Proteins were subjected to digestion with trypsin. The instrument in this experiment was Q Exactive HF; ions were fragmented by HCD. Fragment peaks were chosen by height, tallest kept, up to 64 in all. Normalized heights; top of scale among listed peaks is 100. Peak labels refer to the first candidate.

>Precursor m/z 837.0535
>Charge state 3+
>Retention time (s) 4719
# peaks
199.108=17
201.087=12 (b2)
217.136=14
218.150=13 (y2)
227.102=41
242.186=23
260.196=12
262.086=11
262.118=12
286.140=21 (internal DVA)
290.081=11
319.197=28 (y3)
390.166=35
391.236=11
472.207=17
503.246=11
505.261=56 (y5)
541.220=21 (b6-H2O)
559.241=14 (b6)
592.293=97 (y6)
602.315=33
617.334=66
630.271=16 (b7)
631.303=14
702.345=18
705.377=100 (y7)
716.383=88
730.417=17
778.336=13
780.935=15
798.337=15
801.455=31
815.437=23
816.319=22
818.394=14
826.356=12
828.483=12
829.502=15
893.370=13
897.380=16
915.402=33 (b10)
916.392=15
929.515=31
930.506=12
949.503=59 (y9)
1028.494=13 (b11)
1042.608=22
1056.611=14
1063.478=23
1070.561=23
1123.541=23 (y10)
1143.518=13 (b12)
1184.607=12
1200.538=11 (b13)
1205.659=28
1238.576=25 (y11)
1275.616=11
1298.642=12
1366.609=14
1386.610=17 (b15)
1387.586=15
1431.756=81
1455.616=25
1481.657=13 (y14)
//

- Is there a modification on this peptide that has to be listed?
  Yes, this peptide has deamidation on N8 and propionamide on C16.

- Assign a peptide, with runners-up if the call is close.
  {"AEGSDVAN(+0.98)AVLDGADC(+71.04)IMLSGETAK": 0.95}

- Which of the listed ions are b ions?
  b2, b6, b7, b10, b11, b12, b13 and b15.

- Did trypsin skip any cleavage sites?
  Zero missed sites.

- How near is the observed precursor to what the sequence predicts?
  +1.1 ppm, based on a calculated m/z of 837.0526.